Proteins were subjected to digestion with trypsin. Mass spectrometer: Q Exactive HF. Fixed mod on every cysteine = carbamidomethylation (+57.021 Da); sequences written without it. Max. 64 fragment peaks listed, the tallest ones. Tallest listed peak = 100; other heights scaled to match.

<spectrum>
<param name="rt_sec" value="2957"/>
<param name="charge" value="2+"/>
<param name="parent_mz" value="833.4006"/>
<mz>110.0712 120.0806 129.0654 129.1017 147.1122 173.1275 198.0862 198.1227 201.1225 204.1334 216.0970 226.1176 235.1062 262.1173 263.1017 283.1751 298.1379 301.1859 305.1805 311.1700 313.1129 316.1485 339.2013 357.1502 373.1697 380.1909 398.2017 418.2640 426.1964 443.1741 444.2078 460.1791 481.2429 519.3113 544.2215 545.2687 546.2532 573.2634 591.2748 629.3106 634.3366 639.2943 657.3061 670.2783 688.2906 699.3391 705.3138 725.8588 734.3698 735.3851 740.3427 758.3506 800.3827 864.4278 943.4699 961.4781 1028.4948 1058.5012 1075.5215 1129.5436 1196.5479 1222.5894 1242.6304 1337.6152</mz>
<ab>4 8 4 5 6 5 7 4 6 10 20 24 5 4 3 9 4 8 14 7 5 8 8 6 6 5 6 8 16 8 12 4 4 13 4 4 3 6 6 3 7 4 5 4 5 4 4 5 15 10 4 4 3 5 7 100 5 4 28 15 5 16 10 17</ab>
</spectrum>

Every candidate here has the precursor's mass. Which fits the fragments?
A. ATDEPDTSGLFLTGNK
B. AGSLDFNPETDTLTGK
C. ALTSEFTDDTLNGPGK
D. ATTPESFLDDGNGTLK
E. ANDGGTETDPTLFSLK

The answer is B. How many b and y ions does each candidate match? 1 for A, 19 for B, 3 for C, 2 for D and 1 for E.

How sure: 99%
Fragment ions: 120.08 imm F, 129.07 b2, 129.10 y1-H2O, 147.11 y1, 173.13 internal SL-CO, 198.09 b3-H2O, 201.12 internal SL, 204.13 y2, 216.10 b3, 235.11 internal DF-CO, 262.12 internal FN, 263.10 internal DF, 298.14 internal SLD-H2O, 305.18 y3, 311.17 b4-H2O, 316.15 internal SLD, 373.17 internal GSLD, 418.26 y4, 426.20 b5-H2O, 443.17 internal PETD, 444.21 b5, 481.24 y9^2, 519.31 y5, 544.22 internal PETDT, 573.26 b6-H2O, 591.27 b6, 634.34 y6, 657.31 internal PETDTL, 688.29 b7-NH3, 705.31 b7, 725.86 y13^2, 735.39 y7, 864.43 y8, 943.47 y9-H2O, 961.48 y9, 1058.50 y10-NH3, 1075.52 y10, 1222.59 y11, 1337.62 y12